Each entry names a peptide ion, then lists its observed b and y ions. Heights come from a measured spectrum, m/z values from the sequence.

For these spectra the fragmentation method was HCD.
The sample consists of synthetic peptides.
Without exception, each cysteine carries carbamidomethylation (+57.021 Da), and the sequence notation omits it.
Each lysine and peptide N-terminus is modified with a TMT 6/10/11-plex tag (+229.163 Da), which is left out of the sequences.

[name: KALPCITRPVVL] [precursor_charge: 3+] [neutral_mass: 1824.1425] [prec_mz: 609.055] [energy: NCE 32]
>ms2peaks
mass=132.102;height=0.03 y1
mass=231.170;height=0.05 y2
mass=294.218;height=0.08 b1^2
mass=329.736;height=0.37 b2^2
mass=330.239;height=0.08 y3
mass=386.278;height=1.00 b3^2
mass=427.292;height=0.02 y4
mass=434.805;height=0.01 b4^2
mass=514.820;height=0.11 b5^2
mass=527.807;height=0.09 y9^2
mass=571.362;height=0.39 b6^2
mass=584.350;height=0.01 y10^2
mass=587.428;height=0.02 b1
mass=621.886;height=0.05 b7^2
mass=658.465;height=0.05 b2
mass=684.440;height=0.04 y6
mass=699.936;height=0.03 b8^2
mass=771.549;height=0.07 b3
mass=797.524;height=0.04 y7
mass=797.997;height=0.03 b10^2
mass=847.531;height=0.02 b11^2
mass=957.555;height=0.04 y8
mass=1054.608;height=0.39 y9
mass=1167.692;height=0.02 y10
mass=1238.729;height=0.02 y11
END

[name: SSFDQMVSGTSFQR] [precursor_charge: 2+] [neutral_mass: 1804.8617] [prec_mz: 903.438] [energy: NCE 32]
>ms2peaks
mass=175.119;height=0.34 y1
mass=303.178;height=0.05 y2
mass=317.202;height=0.28 b1
mass=404.234;height=0.19 b2
mass=450.246;height=0.05 y3
mass=537.278;height=0.07 y4
mass=551.303;height=0.11 b3
mass=638.326;height=0.04 y5
mass=666.330;height=1.00 b4
mass=695.347;height=0.10 y6
mass=782.379;height=0.28 y7
mass=794.388;height=0.36 b5
mass=881.448;height=0.40 y8
mass=925.429;height=0.40 b6
mass=1012.488;height=0.16 y9
mass=1024.497;height=0.35 b7
mass=1111.529;height=0.14 b8
mass=1140.547;height=0.81 y10
mass=1168.551;height=0.05 b9
mass=1255.574;height=0.14 y11
mass=1269.598;height=0.09 b10
mass=1356.630;height=0.06 b11
mass=1402.642;height=0.11 y12
mass=1489.674;height=0.17 y13
mass=1503.699;height=0.04 b12
mass=1631.757;height=0.12 b13
END

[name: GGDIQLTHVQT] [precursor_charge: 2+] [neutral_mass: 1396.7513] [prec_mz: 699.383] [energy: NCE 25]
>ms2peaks
mass=248.124;height=0.06 y2
mass=347.193;height=0.05 y3
mass=459.240;height=0.10 b3
mass=484.251;height=0.15 y4
mass=526.290;height=0.87 b8^2
mass=572.324;height=0.02 b4
mass=575.825;height=1.00 b9^2
mass=585.299;height=0.06 y5
mass=639.854;height=1.00 b10^2
mass=698.383;height=0.02 y6
mass=700.383;height=0.14 b5
mass=813.467;height=0.11 b6
mass=914.514;height=0.26 b7
mass=939.526;height=0.03 y8
mass=1051.573;height=0.06 b8
mass=1150.642;height=0.03 b9
END

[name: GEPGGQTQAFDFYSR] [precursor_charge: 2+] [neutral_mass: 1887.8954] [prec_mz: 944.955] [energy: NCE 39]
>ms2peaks
mass=175.119;height=0.24 y1
mass=262.151;height=0.09 y2
mass=287.192;height=0.29 b1
mass=416.234;height=0.80 b2
mass=425.214;height=0.08 y3
mass=453.211;height=0.01 y7^2
mass=513.287;height=0.05 b3
mass=570.308;height=0.10 b4
mass=572.283;height=1.00 y4
mass=627.330;height=0.10 b5
mass=687.310;height=0.08 y5
mass=737.341;height=0.03 y13^2
mass=755.389;height=0.19 b6
mass=834.378;height=0.06 y6
mass=856.436;height=0.11 b7
mass=905.415;height=0.08 y7
mass=984.495;height=0.10 b8
mass=1033.474;height=0.04 y8
mass=1055.532;height=0.07 b9
mass=1134.521;height=0.07 y9
mass=1202.600;height=0.02 b10
mass=1262.580;height=0.02 y10
mass=1317.627;height=0.13 b11
mass=1319.601;height=0.04 y11
mass=1376.623;height=0.06 y12
mass=1464.696;height=0.01 b12
mass=1473.676;height=0.27 y13
mass=1714.791;height=0.02 b14
END

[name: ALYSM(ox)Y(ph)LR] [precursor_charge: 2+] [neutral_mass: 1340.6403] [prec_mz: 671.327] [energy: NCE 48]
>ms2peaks
mass=175.119;height=0.87 y1
mass=288.203;height=0.14 y2
mass=301.207;height=1.00 b1
mass=414.291;height=0.77 b2
mass=531.233;height=0.14 y3
mass=577.355;height=0.40 b3
mass=664.387;height=0.45 b4
mass=811.422;height=0.02 b5
END

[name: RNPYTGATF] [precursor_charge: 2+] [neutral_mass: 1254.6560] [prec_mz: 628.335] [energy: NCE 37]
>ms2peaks
mass=166.086;height=0.84 y1
mass=267.134;height=0.73 y2
mass=380.719;height=0.22 b4^2
mass=386.271;height=0.22 b1
mass=431.243;height=0.18 b5^2
mass=459.753;height=1.00 b6^2
mass=495.272;height=0.99 b7^2
mass=500.314;height=0.45 b2
mass=545.796;height=0.59 b8^2
mass=756.356;height=0.10 y7
mass=760.430;height=0.20 b4
mass=918.500;height=0.52 b6
mass=989.537;height=0.65 b7
END

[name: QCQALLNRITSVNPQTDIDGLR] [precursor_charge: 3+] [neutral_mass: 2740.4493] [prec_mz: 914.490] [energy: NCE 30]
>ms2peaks
mass=175.119;height=0.22 y1
mass=345.224;height=1.00 y3
mass=358.229;height=0.11 b1
mass=573.336;height=0.44 y5
mass=807.453;height=0.11 b12^2
mass=830.439;height=0.11 b5
mass=864.475;height=0.33 b13^2
mass=1014.521;height=0.22 y9
mass=1085.068;height=0.33 b17^2
mass=1128.564;height=0.11 y10
mass=1192.621;height=0.11 y21^2
mass=1199.123;height=0.56 b19^2
END

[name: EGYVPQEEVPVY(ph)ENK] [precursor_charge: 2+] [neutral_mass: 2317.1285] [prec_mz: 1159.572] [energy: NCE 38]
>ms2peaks
mass=359.213;height=0.16 b1
mass=376.276;height=0.18 y1
mass=416.234;height=0.25 b2
mass=490.319;height=0.18 y2
mass=579.298;height=1.00 b3
mass=619.361;height=0.10 y3
mass=678.366;height=0.66 b4
mass=775.419;height=0.01 b5
mass=862.391;height=0.08 y4
mass=903.477;height=0.04 b6
mass=1032.520;height=0.04 b7
mass=1058.512;height=0.35 y6
mass=1157.581;height=0.04 y7
mass=1161.562;height=0.10 b8
mass=1260.631;height=0.06 b9
mass=1640.777;height=0.05 y11
END

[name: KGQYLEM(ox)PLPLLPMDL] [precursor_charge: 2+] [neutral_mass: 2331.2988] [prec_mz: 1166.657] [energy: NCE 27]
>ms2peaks
mass=378.169;height=0.02 y3
mass=475.222;height=0.51 y4
mass=587.428;height=0.02 b1
mass=588.306;height=0.12 y5
mass=711.397;height=0.02 b8^2
mass=767.939;height=0.55 b9^2
mass=772.508;height=0.02 b3
mass=798.443;height=0.26 y7
mass=816.465;height=0.02 b10^2
mass=873.007;height=0.59 b11^2
mass=929.549;height=1.00 b12^2
mass=1008.580;height=0.04 y9
mass=1043.596;height=0.03 b14^2
mass=1048.656;height=0.04 b5
mass=1101.109;height=0.10 b15^2
mass=1155.615;height=0.02 y10
mass=1177.698;height=0.07 b6
mass=1324.734;height=0.09 b7
mass=1534.870;height=0.16 b9
mass=1858.091;height=0.04 b12
END

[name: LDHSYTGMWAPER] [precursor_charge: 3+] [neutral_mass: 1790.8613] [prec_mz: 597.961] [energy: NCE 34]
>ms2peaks
mass=175.119;height=0.27 y1
mass=201.111;height=0.02 y3^2
mass=298.174;height=0.80 b3^2
mass=304.162;height=0.02 y2
mass=341.690;height=1.00 b4^2
mass=343.254;height=0.07 b1
mass=401.214;height=0.47 y3
mass=423.221;height=0.22 b5^2
mass=458.281;height=0.71 b2
mass=472.251;height=0.62 y4
mass=473.745;height=0.11 b6^2
mass=502.256;height=0.63 b7^2
mass=567.776;height=0.09 b8^2
mass=595.340;height=0.38 b3
mass=658.331;height=0.80 y5
mass=660.816;height=0.05 b9^2
mass=682.372;height=0.34 b4
mass=696.334;height=0.07 b10^2
mass=789.371;height=0.21 y6
mass=845.435;height=0.05 b5
mass=846.393;height=0.78 y7
mass=946.483;height=0.02 b6
mass=947.440;height=0.73 y8
mass=1003.505;height=0.07 b7
mass=1110.504;height=0.20 y9
mass=1134.545;height=0.06 b8
mass=1197.536;height=0.08 y10
END

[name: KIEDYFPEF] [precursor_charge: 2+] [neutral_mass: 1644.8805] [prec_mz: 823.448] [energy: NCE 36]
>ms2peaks
mass=166.086;height=0.04 y1
mass=295.129;height=0.06 y2
mass=392.182;height=0.30 y3
mass=472.794;height=1.00 b4^2
mass=554.326;height=0.35 b5^2
mass=587.428;height=0.13 b1
mass=627.860;height=0.36 b6^2
mass=676.387;height=0.07 b7^2
mass=700.512;height=0.05 b2
mass=740.908;height=0.10 b8^2
mass=829.555;height=0.06 b3
mass=944.582;height=0.55 b4
mass=1107.645;height=0.38 b5
mass=1254.714;height=0.24 b6
END